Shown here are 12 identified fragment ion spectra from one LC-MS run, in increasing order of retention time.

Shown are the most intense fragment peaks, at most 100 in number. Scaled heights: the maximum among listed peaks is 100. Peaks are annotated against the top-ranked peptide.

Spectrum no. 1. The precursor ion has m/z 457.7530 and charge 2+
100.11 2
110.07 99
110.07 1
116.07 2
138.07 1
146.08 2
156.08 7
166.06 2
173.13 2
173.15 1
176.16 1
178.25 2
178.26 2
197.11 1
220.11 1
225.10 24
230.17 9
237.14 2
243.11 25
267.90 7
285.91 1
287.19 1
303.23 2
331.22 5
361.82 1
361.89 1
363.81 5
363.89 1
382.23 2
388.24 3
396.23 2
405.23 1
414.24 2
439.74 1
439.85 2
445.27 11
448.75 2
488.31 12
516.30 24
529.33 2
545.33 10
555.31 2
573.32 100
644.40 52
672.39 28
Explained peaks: 110.07: imm H, 225.10: y2-H2O, 230.17: intact tag, 237.14: internal VH, 243.11: y2, 303.23: a1, 331.22: b1, 388.24: b2, 396.23: b7-H2O++, 405.23: b7++, 445.27: b3, 448.75: precursor-H2O++, 488.31: a4, 516.30: b4, 545.33: a5, 555.31: b5-H2O, 573.32: b5, 644.40: a6, 672.39: b6
Match: [+229.1629]-TGGAGVHS
Assignment confidence: very strong

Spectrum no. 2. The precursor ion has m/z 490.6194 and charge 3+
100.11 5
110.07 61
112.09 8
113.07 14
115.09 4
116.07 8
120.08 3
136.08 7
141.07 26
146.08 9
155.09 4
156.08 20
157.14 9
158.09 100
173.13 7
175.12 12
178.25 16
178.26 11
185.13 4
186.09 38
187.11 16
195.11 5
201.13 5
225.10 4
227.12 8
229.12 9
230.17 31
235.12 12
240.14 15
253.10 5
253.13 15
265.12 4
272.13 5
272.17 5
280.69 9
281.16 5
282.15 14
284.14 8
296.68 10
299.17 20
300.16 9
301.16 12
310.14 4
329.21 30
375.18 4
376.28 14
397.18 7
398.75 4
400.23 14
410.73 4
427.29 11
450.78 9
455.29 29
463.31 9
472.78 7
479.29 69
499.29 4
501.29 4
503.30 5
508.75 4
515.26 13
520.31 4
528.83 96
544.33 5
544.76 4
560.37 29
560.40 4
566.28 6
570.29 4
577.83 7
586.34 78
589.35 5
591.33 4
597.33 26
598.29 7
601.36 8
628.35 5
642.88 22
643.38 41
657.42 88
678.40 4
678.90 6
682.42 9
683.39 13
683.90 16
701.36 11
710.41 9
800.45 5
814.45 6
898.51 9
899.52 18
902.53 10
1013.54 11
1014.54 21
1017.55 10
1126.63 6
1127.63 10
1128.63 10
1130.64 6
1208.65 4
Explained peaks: 112.09: imm R-NH3, 157.14: internal AL-CO, 158.09: a2, 185.13: internal AL, 186.09: b2, 195.11: internal PP, 201.13: internal LD-CO, 229.12: internal LD, 230.17: intact tag, 272.13: internal DVG, 272.17: y3-NH3++, 280.69: y3++, 281.16: b3-H2O, 282.15: b3-NH3, 299.17: b3, 300.16: internal ALD, 301.16: internal GSR, 329.21: y4++, 376.28: y1, 397.18: b4-NH3, 398.75: y5-NH3++, 400.23: internal VGSR, 450.78: y6++, 463.31: y2, 479.29: y7++, 520.31: y8-NH3++, 528.83: y8++, 560.37: y3, 570.29: b6, 586.34: y9++, 642.88: y10++, 657.42: y4, 678.40: y11++, 678.90: y11++ 13C
Match: NALDVGSRPPSK[+229.1629]
Assignment confidence: very strong

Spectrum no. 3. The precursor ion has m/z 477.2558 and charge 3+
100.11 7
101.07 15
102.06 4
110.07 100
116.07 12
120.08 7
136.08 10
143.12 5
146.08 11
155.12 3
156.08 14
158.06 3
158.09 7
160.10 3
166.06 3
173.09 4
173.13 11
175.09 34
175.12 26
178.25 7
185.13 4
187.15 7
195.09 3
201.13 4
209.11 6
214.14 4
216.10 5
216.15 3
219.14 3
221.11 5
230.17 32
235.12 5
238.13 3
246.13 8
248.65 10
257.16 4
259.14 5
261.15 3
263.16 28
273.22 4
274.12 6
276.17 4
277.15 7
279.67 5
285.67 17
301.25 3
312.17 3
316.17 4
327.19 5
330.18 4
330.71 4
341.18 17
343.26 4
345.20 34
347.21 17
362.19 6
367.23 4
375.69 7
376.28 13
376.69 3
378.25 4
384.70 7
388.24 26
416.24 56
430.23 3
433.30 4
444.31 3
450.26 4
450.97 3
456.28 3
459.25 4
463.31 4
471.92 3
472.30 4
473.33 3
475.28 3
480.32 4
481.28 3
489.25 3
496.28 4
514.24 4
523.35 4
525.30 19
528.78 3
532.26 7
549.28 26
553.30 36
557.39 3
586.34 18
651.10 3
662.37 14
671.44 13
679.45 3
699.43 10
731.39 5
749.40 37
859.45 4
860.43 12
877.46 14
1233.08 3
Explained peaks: 101.07: imm Q, 110.07: imm H, 158.09: y1-NH3, 173.09: internal AT, 173.13: internal SL-CO, 175.12: y1, 201.13: internal SL, 209.11: internal AH, 216.10: internal QS, 230.17: intact tag, 246.13: internal W[+15.9949]A-CO, 259.14: y2-NH3, 274.12: internal W[+15.9949]A, 276.17: y2, 277.15: b3++, 316.17: internal LW[+15.9949], 330.18: y3-NH3, 341.18: b4++, 345.20: b1, 347.21: y3, 375.69: b5-H2O++, 384.70: b5++, 388.24: a2, 416.24: b2, 430.23: y7-H2O++, 525.30: a3, 532.26: y4-NH3, 549.28: y4, 553.30: b3, 662.37: y5, 731.39: y6-H2O, 749.40: y6, 859.45: y7-H2O, 860.43: y7-NH3, 877.46: y7
Match: [+229.1629]-DAHQSLW[+15.9949]ATR
Assignment confidence: strong

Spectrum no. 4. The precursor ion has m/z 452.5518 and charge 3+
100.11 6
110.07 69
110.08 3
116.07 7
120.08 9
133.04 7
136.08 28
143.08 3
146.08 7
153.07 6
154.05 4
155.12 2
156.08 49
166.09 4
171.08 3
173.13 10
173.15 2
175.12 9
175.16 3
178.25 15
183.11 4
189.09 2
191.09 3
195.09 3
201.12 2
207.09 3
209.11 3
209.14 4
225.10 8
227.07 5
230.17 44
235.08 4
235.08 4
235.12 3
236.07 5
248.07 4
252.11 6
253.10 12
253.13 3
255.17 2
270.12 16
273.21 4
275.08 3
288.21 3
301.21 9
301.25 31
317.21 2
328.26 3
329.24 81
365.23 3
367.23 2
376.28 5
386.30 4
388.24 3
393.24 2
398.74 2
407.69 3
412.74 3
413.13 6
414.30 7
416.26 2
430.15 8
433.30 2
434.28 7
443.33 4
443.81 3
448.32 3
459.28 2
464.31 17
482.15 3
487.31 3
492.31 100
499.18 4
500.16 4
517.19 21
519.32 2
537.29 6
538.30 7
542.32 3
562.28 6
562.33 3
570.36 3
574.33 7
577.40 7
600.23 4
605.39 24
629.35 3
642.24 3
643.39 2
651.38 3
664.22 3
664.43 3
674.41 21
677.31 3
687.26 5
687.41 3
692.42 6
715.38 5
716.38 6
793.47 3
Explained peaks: 110.07: imm H, 133.04: imm C(cam), 136.08: imm Y, 156.08: y1, 173.13: internal LS-CO, 183.11: internal LS-H2O, 201.12: internal LS, 230.17: intact tag, 235.08: internal SM[+15.9949], 248.07: internal SC[+57.0215], 252.11: y2-H2O, 253.10: y2-NH3, 270.12: y2, 275.08: internal C[+57.0215]N, 301.25: a1, 329.24: b1, 413.13: y3-NH3, 430.15: y3, 464.31: a2, 492.31: b2, 499.18: y4-H2O, 500.16: y4-NH3, 517.19: y4, 577.40: a3, 600.23: y5-CH4SO, 605.39: b3, 664.22: y5, 664.43: a4, 674.41: b4-H2O, 687.26: y6-CH4SO, 692.42: b4
Match: [+229.1629]-VYLSM[+15.9949]SC[+57.0215]NH
Assignment confidence: very strong

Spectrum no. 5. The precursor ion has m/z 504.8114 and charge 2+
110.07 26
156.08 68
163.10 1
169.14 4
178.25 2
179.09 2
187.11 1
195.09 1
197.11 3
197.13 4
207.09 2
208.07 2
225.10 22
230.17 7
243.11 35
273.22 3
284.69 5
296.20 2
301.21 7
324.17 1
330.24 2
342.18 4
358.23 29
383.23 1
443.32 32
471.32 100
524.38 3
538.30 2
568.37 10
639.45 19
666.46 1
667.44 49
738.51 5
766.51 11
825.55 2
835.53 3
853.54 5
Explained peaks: 110.07: imm H, 156.08: y1, 169.14: internal PV-CO, 187.11: internal VS, 197.13: internal PV, 225.10: y2-H2O, 230.17: intact tag, 243.11: y2, 273.22: a1, 296.20: internal PVV, 301.21: b1, 324.17: y3-H2O, 330.24: a2, 342.18: y3, 358.23: b2, 383.23: internal PVVS, 443.32: a3, 471.32: b3, 538.30: y5, 568.37: b4, 639.45: a5, 667.44: b5, 738.51: a6, 766.51: b6, 825.55: a7, 835.53: b7-H2O, 853.54: b7
Match: [+229.1629]-AGIPVVSH
Assignment confidence: very strong

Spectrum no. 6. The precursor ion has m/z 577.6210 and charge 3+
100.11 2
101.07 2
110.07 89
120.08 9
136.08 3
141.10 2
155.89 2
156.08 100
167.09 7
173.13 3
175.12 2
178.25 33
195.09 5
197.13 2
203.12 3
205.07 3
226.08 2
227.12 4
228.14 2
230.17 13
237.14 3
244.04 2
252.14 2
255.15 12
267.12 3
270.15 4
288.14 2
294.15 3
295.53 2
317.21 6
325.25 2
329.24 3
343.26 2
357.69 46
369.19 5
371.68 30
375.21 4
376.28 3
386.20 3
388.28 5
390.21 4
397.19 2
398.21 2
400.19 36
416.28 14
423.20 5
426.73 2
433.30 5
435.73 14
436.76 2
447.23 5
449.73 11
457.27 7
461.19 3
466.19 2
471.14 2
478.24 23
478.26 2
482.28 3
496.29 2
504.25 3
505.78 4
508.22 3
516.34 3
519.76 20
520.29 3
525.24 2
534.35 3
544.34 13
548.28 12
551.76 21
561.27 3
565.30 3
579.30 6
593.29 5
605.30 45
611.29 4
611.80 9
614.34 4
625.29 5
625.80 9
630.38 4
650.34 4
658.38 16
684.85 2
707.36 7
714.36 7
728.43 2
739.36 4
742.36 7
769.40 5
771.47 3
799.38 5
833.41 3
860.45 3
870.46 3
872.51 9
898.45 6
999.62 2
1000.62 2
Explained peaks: 110.07: imm H, 120.08: imm F, 156.08: y1, 167.09: internal GH-CO, 195.09: internal GH, 205.07: internal GM[+15.9949], 228.14: internal LN, 230.17: intact tag, 237.14: y2-H2O, 255.15: y2, 369.19: y3, 371.68: b5++, 375.21: internal FLN, 390.21: b1, 400.19: b6++, 447.23: b2, 449.73: b7++, 478.24: b8++, 482.28: y4, 520.29: a3, 548.28: b3, 551.76: b9++, 605.30: b4, 625.29: b10++, 714.36: a5, 742.36: b5, 769.40: y7-CH4SO, 799.38: b6, 833.41: y7, 870.46: a7, 898.45: b7
Match: [+229.1629]-C[+57.0215]GTGHGVGM[+15.9949]FLNVH
Assignment confidence: very strong

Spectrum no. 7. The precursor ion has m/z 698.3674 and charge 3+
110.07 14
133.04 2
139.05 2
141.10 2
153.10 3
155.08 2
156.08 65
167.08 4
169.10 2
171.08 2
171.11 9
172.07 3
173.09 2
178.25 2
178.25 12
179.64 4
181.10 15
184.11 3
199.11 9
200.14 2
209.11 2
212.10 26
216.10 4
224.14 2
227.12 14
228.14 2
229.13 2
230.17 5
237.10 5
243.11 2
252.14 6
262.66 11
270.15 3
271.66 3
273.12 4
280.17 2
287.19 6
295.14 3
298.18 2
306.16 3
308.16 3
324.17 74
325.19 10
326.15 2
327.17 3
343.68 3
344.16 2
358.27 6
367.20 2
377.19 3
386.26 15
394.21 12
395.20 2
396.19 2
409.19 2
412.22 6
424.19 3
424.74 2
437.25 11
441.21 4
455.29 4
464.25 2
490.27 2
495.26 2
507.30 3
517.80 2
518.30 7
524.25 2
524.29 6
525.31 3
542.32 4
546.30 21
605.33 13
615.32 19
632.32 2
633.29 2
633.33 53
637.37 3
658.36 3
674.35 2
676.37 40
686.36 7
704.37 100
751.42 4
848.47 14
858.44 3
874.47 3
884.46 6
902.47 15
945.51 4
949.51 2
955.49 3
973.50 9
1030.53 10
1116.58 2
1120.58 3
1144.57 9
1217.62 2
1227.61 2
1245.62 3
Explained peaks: 110.07: imm H, 133.04: imm C(cam), 141.10: internal AP-CO, 155.08: internal TA-H2O, 156.08: y1, 169.10: internal AP, 171.11: internal PT-CO, 172.07: internal GN, 173.09: internal TA, 181.10: internal PT-H2O, 184.11: internal PN-CO, 199.11: internal PT, 200.14: internal NL-CO, 209.11: y2-H2O, 212.10: internal PN, 216.10: internal NT, 227.12: y2, 228.14: internal NL, 230.17: intact tag, 243.11: internal AGN, 252.14: internal APT-H2O, 270.15: internal APT, 273.12: internal GNT, 280.17: internal SLP-H2O, 287.19: b1, 298.18: internal SLP, 306.16: y3-H2O, 324.17: y3, 325.19: internal PNL, 327.17: internal PTAG, 344.16: internal TAGN, 358.27: a2, 386.26: b2, 412.22: internal PNLS, 424.74: y8++, 437.25: y4, 441.21: internal PTAGN, 518.30: a3, 524.29: y5, 525.31: internal PNLSL, 546.30: b3, 605.33: a4, 615.32: b4-H2O, 633.33: b4, 637.37: y6, 676.37: a5, 686.36: b5-H2O, 704.37: b5, 751.42: y7, 848.47: y8, 874.47: a7, 884.46: b7-H2O, 902.47: b7, 945.51: a8, 949.51: y9, 955.49: b8-H2O, 973.50: b8, 1030.53: b9, 1116.58: a10, 1120.58: y11, 1144.57: b10, 1217.62: a11, 1227.61: b11-H2O, 1245.62: b11
Match: [+229.1629]-GVC[+57.0215]SAPTAGNTPNLSLPAH
Assignment confidence: very strong

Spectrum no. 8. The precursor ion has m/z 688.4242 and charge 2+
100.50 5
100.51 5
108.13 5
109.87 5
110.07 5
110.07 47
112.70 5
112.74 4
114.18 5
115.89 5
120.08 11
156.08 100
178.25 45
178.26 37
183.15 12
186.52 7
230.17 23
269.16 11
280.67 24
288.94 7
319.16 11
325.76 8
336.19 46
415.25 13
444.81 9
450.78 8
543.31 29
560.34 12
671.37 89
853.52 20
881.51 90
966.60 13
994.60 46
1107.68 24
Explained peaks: 110.07: imm H, 156.08: y1, 230.17: intact tag, 269.16: y2, 415.25: b2, 543.31: b3, 671.37: b4, 853.52: a6, 881.51: b6, 966.60: a7, 994.60: b7, 1107.68: b8
Match: [+229.1629]-GQQQPLILIH
Assignment confidence: very strong

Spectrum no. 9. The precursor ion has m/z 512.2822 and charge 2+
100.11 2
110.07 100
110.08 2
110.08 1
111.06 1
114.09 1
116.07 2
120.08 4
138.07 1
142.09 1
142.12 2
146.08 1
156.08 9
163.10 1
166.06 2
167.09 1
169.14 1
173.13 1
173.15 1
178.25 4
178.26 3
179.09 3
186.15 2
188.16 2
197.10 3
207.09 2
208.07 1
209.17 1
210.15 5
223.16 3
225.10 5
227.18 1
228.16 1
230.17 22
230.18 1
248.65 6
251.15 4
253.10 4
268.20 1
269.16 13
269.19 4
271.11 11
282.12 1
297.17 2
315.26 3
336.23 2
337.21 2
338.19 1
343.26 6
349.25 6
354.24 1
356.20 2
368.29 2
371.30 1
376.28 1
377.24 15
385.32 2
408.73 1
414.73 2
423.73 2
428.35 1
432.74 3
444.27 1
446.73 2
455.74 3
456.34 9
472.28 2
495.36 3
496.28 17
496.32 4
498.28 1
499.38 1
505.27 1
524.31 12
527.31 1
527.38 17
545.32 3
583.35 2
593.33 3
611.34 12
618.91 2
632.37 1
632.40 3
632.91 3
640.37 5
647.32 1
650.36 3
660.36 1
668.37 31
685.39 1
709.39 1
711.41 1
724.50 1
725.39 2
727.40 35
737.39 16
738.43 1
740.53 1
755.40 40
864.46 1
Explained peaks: 110.07: imm H, 114.09: y1-H2O, 120.08: imm F, 197.10: internal SH-CO, 207.09: internal SH-H2O, 225.10: internal SH, 230.17: intact tag, 251.15: y2-H2O, 269.16: y2, 282.12: internal GSH, 338.19: y3-H2O, 349.25: a1, 356.20: y3, 377.24: b1, 446.73: b6++, 496.32: a2, 524.31: b2, 583.35: a3, 593.33: b3-H2O, 611.34: b3, 640.37: a4, 647.32: y6, 650.36: b4-H2O, 668.37: b4, 727.40: a5, 737.39: b5-H2O, 755.40: b5
Match: [+229.1629]-FFSGSHL
Assignment confidence: very strong

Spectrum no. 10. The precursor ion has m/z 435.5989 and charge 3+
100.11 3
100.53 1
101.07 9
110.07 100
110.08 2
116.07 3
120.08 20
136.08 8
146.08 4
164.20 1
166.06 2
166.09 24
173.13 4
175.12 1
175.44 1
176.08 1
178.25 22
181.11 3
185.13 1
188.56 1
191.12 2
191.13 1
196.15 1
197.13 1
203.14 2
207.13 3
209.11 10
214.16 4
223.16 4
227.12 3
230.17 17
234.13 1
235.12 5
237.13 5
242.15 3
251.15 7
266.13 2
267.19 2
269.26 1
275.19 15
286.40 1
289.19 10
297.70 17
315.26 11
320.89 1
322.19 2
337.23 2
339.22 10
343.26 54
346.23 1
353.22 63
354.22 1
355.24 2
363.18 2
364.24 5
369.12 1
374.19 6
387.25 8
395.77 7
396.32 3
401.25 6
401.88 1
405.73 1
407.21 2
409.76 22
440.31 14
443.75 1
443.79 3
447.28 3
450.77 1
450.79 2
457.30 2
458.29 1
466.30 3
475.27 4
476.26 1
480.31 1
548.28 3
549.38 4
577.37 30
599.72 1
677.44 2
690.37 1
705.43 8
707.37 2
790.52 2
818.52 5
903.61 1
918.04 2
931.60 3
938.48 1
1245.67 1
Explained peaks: 101.07: imm Q, 110.07: imm H, 120.08: imm F, 166.09: y1, 181.11: internal HA-CO, 207.13: internal PH-CO, 209.11: internal HA, 214.16: internal QL-CO, 223.16: internal LH-CO, 230.17: intact tag, 235.12: internal PH, 237.13: y2, 242.15: internal QL, 251.15: internal LH, 266.13: internal HQ, 289.19: b3++, 315.26: a1, 322.19: internal LHA, 343.26: b1, 353.22: b4++, 355.24: internal QLL, 363.18: internal PHQ, 364.24: internal LLH, 374.19: y3, 401.25: b5-NH3++, 409.76: b5++, 440.31: b2, 457.30: b6-H2O++, 466.30: b6++, 476.26: internal PHQL, 549.38: a3, 577.37: b3, 677.44: a4, 705.43: b4, 790.52: a5, 818.52: b5, 903.61: a6, 931.60: b6
Match: [+229.1629]-LPHQLLHAF
Assignment confidence: very strong

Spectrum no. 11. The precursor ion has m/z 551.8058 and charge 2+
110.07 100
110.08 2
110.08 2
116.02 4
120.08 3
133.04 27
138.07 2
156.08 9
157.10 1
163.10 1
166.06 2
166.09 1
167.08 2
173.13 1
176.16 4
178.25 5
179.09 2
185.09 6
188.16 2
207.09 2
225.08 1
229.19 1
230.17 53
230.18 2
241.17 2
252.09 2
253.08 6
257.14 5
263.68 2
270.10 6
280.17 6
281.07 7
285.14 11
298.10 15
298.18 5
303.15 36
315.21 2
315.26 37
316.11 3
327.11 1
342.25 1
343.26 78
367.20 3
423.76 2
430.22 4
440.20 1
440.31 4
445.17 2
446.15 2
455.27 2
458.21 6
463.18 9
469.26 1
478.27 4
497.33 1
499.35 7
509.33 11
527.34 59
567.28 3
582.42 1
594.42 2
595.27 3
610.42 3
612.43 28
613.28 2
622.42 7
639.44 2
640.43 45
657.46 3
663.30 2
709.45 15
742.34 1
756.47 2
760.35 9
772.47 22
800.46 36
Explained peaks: 110.07: imm H, 120.08: imm F, 133.04: imm C(cam), 157.10: internal PS-CO, 166.09: y1, 167.08: internal PS-H2O, 185.09: internal PS, 230.17: intact tag, 270.10: internal C[+57.0215]H-CO, 280.17: internal PSI-H2O, 285.14: y2-H2O, 298.10: internal C[+57.0215]H, 298.18: internal PSI, 303.15: y2, 315.26: a1, 343.26: b1, 440.31: b2, 445.17: y3-H2O, 458.21: internal PSIC[+57.0215], 463.18: y3, 469.26: b6++, 499.35: a3, 509.33: b3-H2O, 527.34: b3, 595.27: internal PSIC[+57.0215]H, 612.43: a4, 622.42: b4-H2O, 640.43: b4, 663.30: y5, 742.34: y6-H2O, 760.35: y6, 772.47: a5, 800.46: b5
Match: [+229.1629]-IPSIC[+57.0215]HF
Assignment confidence: very strong

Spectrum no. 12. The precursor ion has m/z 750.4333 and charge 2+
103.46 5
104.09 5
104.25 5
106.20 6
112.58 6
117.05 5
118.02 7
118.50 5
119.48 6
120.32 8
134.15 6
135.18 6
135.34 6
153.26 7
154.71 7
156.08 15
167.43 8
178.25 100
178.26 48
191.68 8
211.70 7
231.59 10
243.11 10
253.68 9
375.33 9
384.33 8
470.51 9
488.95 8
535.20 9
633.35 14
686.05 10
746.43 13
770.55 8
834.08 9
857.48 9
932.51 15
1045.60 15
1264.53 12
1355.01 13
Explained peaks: 156.08: y1, 243.11: y2, 633.35: b4, 746.43: b5, 932.51: b6, 1045.60: b7
Match: [+229.1629]-STTNIWIIVSH
Assignment confidence: very strong

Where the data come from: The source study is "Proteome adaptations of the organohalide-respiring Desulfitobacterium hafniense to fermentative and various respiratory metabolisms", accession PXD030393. The material is from Desulfitobacterium hafniense DCB-2. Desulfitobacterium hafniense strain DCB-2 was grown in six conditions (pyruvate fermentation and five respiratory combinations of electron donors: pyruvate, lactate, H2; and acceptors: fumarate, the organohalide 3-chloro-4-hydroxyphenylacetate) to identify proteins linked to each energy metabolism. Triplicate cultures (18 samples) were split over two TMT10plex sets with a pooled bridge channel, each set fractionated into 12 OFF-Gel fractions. Sample conditions: strain: DCB-2; material: cells; extract: OFF-Gel peptide fraction; fraction: 10. Proteins were digested with trypsin. MS2 spectra: HCD, acquired on Orbitrap Fusion Lumos.